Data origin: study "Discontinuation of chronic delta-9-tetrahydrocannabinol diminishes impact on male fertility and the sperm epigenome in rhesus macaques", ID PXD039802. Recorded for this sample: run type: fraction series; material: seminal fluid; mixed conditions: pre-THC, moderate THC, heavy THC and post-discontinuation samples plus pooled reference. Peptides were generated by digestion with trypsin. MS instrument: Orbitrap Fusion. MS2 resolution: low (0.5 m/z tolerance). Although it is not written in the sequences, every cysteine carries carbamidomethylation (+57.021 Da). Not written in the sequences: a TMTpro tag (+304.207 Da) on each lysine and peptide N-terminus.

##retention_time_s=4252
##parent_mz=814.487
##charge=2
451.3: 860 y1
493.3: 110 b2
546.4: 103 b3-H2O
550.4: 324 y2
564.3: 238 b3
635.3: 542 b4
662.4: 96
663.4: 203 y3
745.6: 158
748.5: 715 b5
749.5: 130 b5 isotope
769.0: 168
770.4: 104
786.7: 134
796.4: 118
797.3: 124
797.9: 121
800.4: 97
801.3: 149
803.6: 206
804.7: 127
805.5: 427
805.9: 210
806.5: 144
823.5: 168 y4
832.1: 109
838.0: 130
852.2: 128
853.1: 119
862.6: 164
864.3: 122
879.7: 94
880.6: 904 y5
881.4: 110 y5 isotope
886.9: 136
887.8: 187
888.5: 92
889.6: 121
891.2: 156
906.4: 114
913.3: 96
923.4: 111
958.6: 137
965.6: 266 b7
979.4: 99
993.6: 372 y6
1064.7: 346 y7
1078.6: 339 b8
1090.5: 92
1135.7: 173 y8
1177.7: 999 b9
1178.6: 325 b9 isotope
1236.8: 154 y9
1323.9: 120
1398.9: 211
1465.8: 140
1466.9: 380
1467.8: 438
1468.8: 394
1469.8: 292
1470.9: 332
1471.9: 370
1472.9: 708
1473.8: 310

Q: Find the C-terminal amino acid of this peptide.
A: K, lysine.

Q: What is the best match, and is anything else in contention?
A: STAALGCLVK (very high)